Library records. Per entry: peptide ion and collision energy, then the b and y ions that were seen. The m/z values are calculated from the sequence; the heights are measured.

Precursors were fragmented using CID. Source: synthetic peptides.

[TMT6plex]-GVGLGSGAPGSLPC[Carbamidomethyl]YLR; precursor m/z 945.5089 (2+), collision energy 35
288.203 6 y2
443.282 2 b3
556.366 1 b4
613.387 2 b5
757.441 2 b7
908.466 6 y7
925.530 2 b9
965.487 5 y8
982.552 5 b10
1062.540 100 y9
1069.584 19 b11
1133.577 12 y10
1182.668 42 b12
1190.599 24 y11
1277.631 16 y12
1334.652 43 y13
1439.751 3 b14
1447.736 8 y14
1504.758 32 y15
1602.815 3 b15
1603.826 9 y16
1715.899 11 b16

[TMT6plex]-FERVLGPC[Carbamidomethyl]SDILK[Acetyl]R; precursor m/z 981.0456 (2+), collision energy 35
345.224 2 y2
377.239 7 b1
458.309 7 y3
506.281 13 b2
515.771 2 y8++
544.282 1 y9++
571.393 99 y4
594.823 2 b8++
600.824 2 y10++
662.382 16 b3
686.420 6 y5
695.853 32 b10++
728.409 38 y12++
752.395 9 b11++
761.451 4 b4
773.452 6 y6
792.930 4 y13++
808.937 7 b12++
874.535 21 b5
893.990 23 b13++
931.556 59 b6
933.482 4 y7
1028.609 3 b7
1030.535 8 y8
1087.556 27 y9
1200.641 13 y10
1275.672 4 b9
1299.709 19 y11
1390.699 100 b10
1455.810 3 y12
1503.783 7 b11
1584.853 2 y13
1616.867 6 b12
1786.972 18 b13

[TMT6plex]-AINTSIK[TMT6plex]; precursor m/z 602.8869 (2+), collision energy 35
301.207 49 b1
376.276 100 y1
396.245 1 y5++
414.291 39 b2
452.787 3 y6++
489.360 36 y2
528.334 36 b3
576.392 43 y3
629.382 17 b4
677.440 35 y4
716.414 30 b5
791.482 75 y5
829.498 31 b6
904.567 48 y6

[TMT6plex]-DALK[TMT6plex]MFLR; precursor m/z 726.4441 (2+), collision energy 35
345.197 8 b1
416.234 4 b2
435.271 2 y3
443.792 4 b4++
509.312 6 b5++
529.318 3 b3
554.349 100 y7++
566.312 4 y4
582.846 15 b6++
639.388 18 b7++
886.576 3 b4
923.570 4 y5
1017.617 2 b5
1036.654 3 y6
1107.691 9 y7
1164.685 5 b6
1277.769 9 b7

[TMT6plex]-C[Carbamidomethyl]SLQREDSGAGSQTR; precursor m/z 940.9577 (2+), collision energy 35
390.201 2 b1
477.233 2 b2
491.257 1 y4
548.279 3 y5
559.777 5 b7++
590.317 3 b3
619.316 2 y6
667.322 2 b10++
676.337 4 y7
718.376 5 b4
739.349 3 b12++
746.361 7 y14++
763.369 100 y8
803.378 7 b13++
853.902 18 b14++
874.477 11 b5
878.396 14 y9
1003.519 7 b6
1007.439 4 y10
1118.546 85 b7
1205.578 2 b8
1262.600 1 b9
1333.637 1 b10
1390.658 3 b11
1404.683 1 y13
1605.749 1 b13
1706.797 4 b14

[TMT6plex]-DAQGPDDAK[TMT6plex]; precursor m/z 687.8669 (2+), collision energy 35
345.197 30 b1
376.276 10 y1
416.234 13 b2
447.313 100 y2
515.772 1 y8++
544.293 28 b3
562.340 55 y3
601.314 21 b4
774.419 16 y5
813.394 60 b6
831.441 24 y6
928.421 94 b7
959.500 1 y7
999.458 10 b8
1030.537 24 y8

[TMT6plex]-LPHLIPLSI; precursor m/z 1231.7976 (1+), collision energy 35
343.254 2 b1
429.271 1 y4
440.307 1 b2
542.355 1 y5
577.366 12 b3
690.450 42 b4
803.534 100 b5
889.551 45 y8
900.587 1 b6
1013.671 19 b7
1100.703 11 b8

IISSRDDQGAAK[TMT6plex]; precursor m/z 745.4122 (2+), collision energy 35
314.207 1 b3
376.276 23 y1
447.313 17 y2
467.246 1 y7++
486.741 1 b9++
518.350 6 y3
522.259 1 b10++
545.296 3 y8++
557.341 7 b5
557.778 5 b11++
575.371 33 y4
588.812 6 y9++
632.328 13 y10++
672.367 44 b6
688.870 6 y11++
703.430 71 y5
787.394 100 b7
818.457 23 y6
915.453 9 b8
933.484 13 y7
972.474 2 b9
1043.512 7 b10
1114.549 6 b11
1176.617 1 y9
1263.649 2 y10

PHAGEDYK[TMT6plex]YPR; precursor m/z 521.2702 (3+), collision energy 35
175.119 1 y1
235.119 15 b2
435.235 2 y3
478.282 12 y5++
492.220 100 b5
535.795 3 y6++
600.317 4 y7++
607.247 5 b6
628.827 16 y8++
645.819 2 b9++
664.346 66 y9++
694.346 3 b10++
732.875 5 y10++

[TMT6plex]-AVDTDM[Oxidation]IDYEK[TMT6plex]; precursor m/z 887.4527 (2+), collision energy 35
376.276 22 y1
400.276 11 b2
515.303 67 b3
668.382 100 y3
731.377 67 b5
783.409 11 y4
878.413 44 b6
1043.528 44 y6
1106.524 56 b8
1259.603 33 y8
1398.630 11 b10

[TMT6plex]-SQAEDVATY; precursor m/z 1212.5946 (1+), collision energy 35
445.261 8 b2
516.298 8 b3
645.341 17 b4
760.367 100 b5
859.436 49 b6
930.473 40 b7
1031.521 18 b8